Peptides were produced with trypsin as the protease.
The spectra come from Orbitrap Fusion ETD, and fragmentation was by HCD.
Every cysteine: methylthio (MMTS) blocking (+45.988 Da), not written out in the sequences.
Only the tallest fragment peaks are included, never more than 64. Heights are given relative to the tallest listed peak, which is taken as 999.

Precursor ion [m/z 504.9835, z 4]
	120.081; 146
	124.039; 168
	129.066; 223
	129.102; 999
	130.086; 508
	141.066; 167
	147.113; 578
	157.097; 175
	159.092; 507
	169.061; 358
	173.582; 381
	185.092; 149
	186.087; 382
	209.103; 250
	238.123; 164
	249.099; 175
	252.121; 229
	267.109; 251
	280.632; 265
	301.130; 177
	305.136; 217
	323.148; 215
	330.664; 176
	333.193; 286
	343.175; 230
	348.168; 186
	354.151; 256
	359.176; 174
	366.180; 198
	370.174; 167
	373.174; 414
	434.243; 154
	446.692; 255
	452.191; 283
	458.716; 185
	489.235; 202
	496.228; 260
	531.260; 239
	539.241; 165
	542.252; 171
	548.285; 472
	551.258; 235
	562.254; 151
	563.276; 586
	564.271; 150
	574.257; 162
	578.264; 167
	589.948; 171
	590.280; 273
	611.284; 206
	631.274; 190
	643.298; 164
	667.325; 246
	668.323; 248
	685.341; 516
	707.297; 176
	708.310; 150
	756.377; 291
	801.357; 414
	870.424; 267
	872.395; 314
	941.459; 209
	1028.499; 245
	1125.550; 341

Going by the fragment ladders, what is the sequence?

The precursor sits at m/z 504.9835 with charge 4+, so the neutral mass is 2015.905 Da.

y ladder as read from the C-terminus, with water plus a proton (19.018) as the base:
y1 147.113: +128.095 = K
y2 333.193: +186.080 = W
y3 434.243: +101.050 = T
y4 548.285: +114.042 = N
y5 685.341: +137.056 = H
y6 756.377: +71.036 = A
y7 870.424: +114.047 = N
y8 941.459: +71.035 = A
y9 1028.499: +87.040 = S
y10 1125.550: +97.051 = P
Last y ion to MH+: 891.36 = an unread stretch

b series (read from the N-terminus; start 1.007, a proton):
b2 186.087: +185.080 = perhaps A + N, or G + Q (order unknown)
b3 323.148: +137.061 = H
b4 452.191: +129.043 = E
b5 551.258: +99.067 = V

Given the precursor mass, the b ion at 551.258 and the y ion at 1125.550 break bonds that are 341.11 apart: an unread stretch

Partial sequence: [185.080 Da]HEV[341.11 Da]PSANAHNTWK.

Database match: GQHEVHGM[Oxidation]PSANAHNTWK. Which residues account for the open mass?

185.080 = GQ (calculated 185.080)
341.11 = HGM[Oxidation] (calculated 341.116)
The whole peptide comes to 2015.902 Da, against 2015.905 measured.

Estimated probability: 99%
Marked peaks: 129.102 y1-18, 130.086 y1-17, 147.113 y1, 157.097 PS-28 internal, 159.092 W immonium, 169.061 b2-17, 185.092 PS internal, 186.087 b2, 209.103 AH internal, 249.099 HE-18 internal, 267.109 HE internal, 305.136 b3-18, 323.148 b3, 333.193 y2, 343.175 y5^2, 348.168 HEV-18 internal, 366.180 HEV internal, 370.174 y6-17^2, 373.174 b7^2, 434.243 y3, 446.692 b8^2, 452.191 b4, 458.716 y16^4, 531.260 y4-17, 539.241 HNTW internal, 548.285 y4, 551.258 b5, 562.254 b16^3, 563.276 y10^2, 574.257 b11^2, 611.284 y16^3, 631.274 b12^2, 667.325 y5-18, 668.323 y5-17, 685.341 y5, 756.377 y6, 870.424 y7, 941.459 y8, 1028.499 y9, 1125.550 y10